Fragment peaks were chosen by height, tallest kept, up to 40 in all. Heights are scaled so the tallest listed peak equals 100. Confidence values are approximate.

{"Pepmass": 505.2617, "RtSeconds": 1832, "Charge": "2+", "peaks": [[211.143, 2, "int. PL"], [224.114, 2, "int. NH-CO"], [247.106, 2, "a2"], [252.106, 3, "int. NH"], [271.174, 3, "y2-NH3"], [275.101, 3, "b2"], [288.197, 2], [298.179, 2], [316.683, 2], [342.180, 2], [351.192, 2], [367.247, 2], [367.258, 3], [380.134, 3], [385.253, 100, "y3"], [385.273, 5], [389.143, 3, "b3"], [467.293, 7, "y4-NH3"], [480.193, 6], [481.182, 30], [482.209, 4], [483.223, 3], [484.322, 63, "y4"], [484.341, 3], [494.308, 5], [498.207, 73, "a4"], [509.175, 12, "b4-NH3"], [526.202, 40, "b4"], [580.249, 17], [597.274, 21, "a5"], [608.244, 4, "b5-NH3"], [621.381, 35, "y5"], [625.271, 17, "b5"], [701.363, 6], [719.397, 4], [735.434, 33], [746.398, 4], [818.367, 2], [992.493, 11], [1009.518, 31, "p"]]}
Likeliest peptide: [Gln->pyro-Glu]-QYNHVPLR
Match confidence: very high, 99%
PTMs: cyclisation to pyroglutamate on the N-terminus; Monoisotopic mass: 1008.5141 Da; Precursor mass error: -5.2 ppm; Bonds covered: 4 of 7; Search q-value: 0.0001; Neutral mass: 1008.509 Da

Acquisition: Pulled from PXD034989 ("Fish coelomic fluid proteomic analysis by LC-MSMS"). Enzyme used for proteolysis: trypsin. The peptides were measured on timsTOF Pro.